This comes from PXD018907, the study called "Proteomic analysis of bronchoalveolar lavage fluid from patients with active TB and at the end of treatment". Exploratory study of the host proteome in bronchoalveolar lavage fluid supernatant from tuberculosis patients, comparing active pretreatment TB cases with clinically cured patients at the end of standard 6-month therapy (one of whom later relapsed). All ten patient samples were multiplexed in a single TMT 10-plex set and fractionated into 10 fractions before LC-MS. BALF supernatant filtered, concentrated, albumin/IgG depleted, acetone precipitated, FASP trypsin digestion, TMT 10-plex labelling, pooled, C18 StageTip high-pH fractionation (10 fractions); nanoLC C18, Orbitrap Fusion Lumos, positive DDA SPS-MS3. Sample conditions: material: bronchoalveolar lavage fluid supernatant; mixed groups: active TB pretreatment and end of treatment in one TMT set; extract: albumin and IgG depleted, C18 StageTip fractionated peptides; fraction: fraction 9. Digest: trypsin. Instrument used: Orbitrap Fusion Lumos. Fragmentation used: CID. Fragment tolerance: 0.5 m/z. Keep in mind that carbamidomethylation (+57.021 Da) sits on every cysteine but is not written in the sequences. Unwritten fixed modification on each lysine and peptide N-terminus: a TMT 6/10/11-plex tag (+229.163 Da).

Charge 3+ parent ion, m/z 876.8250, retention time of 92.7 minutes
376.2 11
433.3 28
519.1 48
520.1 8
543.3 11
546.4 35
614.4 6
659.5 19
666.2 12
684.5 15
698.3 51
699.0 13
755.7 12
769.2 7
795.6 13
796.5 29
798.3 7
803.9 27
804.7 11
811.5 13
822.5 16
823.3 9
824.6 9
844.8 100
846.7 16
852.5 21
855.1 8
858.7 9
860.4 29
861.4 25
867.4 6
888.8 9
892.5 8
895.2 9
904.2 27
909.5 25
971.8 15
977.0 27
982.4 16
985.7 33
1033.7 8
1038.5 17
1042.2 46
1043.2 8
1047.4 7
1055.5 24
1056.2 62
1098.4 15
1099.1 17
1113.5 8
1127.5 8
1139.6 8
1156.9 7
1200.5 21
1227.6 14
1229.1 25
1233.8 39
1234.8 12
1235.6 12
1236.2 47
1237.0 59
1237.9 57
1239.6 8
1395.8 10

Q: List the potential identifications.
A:
* SSDFWGEKPNLSYIIGK, probability 99%

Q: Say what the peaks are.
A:
* 376.2 = y1
* 433.3 = y2
* 519.1 = b3
* 520.1 = b3 iso1
* 546.4 = y3
* 659.5 = y4
* 666.2 = b4
* 698.3 = b8^2
* 796.5 = y10^2
* 803.9 = b10^2
* 822.5 = y5
* 823.3 = y5 iso1
* 852.5 = b5
* 860.4 = b11^2 or y11^2
* 895.2 = b12-18^2
* 904.2 = b12^2
* 909.5 = y6 or b6
* 982.4 = y13^2
* 985.7 = b13^2
* 1038.5 = b7
* 1042.2 = b14^2
* 1055.5 = y14^2
* 1113.5 = y15^2
* 1127.5 = b16^2
* 1156.9 = y16^2
* 1233.8 = y9
* 1234.8 = y9 iso1
* 1395.8 = b8